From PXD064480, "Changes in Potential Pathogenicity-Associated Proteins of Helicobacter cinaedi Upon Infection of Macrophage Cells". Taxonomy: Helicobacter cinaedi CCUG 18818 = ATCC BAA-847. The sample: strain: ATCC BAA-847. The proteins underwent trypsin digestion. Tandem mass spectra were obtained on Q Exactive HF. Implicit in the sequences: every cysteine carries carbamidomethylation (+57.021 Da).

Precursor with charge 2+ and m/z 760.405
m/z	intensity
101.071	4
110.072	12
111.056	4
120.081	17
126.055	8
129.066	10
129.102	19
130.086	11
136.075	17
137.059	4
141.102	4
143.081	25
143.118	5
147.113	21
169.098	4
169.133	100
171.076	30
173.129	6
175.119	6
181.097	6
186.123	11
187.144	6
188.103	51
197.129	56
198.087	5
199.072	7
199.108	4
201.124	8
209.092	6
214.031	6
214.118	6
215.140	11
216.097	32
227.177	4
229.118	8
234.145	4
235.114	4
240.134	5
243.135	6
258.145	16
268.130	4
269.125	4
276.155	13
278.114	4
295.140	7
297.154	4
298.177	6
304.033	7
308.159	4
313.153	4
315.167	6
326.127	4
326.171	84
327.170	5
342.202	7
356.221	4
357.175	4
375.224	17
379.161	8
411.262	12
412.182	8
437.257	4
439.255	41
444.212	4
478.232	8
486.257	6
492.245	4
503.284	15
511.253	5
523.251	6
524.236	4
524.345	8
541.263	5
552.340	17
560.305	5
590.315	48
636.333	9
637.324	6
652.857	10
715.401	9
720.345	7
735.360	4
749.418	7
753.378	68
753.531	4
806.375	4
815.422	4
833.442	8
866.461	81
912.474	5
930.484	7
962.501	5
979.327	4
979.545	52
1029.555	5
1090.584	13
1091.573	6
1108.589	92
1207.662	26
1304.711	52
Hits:
- NTPVEILYSQVEK (0.99)
Elemental formula: C68H110N16O23
Monoisotopic mass: 1518.7930 Da
Bonds covered: 11 of 12
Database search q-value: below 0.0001
Protein: Transcription termination/antitermination protein NusG (nusG, A0AAI8QHF4)
Organism: Helicobacter cinaedi
Measured neutral mass: 1518.795 Da
Identified fragments: 101.07 is immonium Q; 129.10 is y1-18; 130.09 is y1-17; 136.08 is immonium Y; 147.11 is y1; 169.13 is PV-28 internal; 181.10 is TP-18 internal; 188.10 is a2; 197.13 is PV internal; 198.09 is b2-18; 199.07 is b2-17; 199.11 is TP internal; 201.12 is VE-28 internal; 215.14 is EI-28 internal; 216.10 is b2; 227.18 is IL internal; 229.12 is VE internal; 243.14 is EI internal; 258.15 is y2-18; 276.16 is y2; 295.14 is b3-18; 297.15 is SQV-18 internal; 298.18 is TPV internal; 308.16 is PVE-18 internal; 313.15 is b3; 315.17 is SQV internal; 326.17 is PVE internal; 342.20 is VEI internal; 356.22 is EIL internal; 357.18 is QVE internal; 375.22 is y3; 379.16 is YSQ internal; 439.26 is PVEI internal; 444.21 is SQVE internal; 478.23 is YSQV internal; 486.26 is y4-17; 492.25 is LYSQ internal; 503.28 is y4; 523.25 is b5-18; 524.24 is b5-17; 541.26 is b5; 552.34 is PVEIL internal; 590.32 is y5; 636.33 is b6-18; 637.32 is b6-17; 652.86 is y11^2; 715.40 is PVEILY internal; 735.36 is y6-18; 749.42 is b7-18; 753.38 is y6; 866.46 is y7; 912.47 is b8-18; 930.48 is b8; 979.55 is y8; 1090.58 is y9-18; 1091.57 is y9-17; 1108.59 is y9; 1207.66 is y10; 1304.71 is y11